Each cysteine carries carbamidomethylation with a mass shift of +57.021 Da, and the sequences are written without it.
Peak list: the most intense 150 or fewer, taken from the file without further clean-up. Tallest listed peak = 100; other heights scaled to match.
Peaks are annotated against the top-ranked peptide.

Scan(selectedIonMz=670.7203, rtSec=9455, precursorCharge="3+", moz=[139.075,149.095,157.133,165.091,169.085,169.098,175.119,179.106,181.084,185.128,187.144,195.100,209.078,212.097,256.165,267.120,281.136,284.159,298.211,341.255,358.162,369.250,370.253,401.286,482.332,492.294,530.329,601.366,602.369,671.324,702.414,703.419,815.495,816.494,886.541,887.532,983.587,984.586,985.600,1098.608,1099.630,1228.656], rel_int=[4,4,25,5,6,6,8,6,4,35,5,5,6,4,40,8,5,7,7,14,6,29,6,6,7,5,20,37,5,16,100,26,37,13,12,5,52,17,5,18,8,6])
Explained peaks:
| m/z | ion |
|---|---|
| 702.41 | y(6) |
| 983.59 | y(9) |
| 256.17 | b(3) |
| 601.37 | y(5) |
| 815.50 | y(7) |
| 185.13 | b(2) |
| 369.25 | b(4) |
| 703.42 | y(6) iso1 |
| 157.13 | a(2) |
| 530.33 | y(4) |
| 1098.61 | y(10) |
| 984.59 | y(9) iso1 |
| 341.26 | a(4) |
| 816.49 | y(7) iso1 |
| 886.54 | y(8) |
| 175.12 | y(1) |
| 482.33 | b(5) |
| 298.21 | int. LAL |
| 401.29 | y(3) |
| 358.16 | int. LED |
| 370.25 | b(4) iso1 |
| 169.10 | int. PA |
| 602.37 | y(5) iso1 |
| 492.29 | y(9)++ |
Putative peptide: ALALLSTLEDPAITAELLR
Confidence: 0.99
Elemental formula: C90H156N22O29
Explained intensity: 83%
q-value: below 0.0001
Source protein: Aminopeptidase N (CHLRE_17g736650v5, A0A2K3CRF7)
Species: Chlamydomonas reinhardtii
Observed mass: 2009.139 Da
Order taken from the database: A1-L2, S6-E9

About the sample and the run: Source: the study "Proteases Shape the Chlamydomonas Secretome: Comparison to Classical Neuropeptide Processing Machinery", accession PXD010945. The sample material stems from Chlamydomonas reinhardtii. Sample details: material: soluble secretome of mating gametes; extract: SDS-PAGE gel slice, tryptic digest. Proteins were cut into peptides with trypsin. Analysis was carried out on Orbitrap Fusion.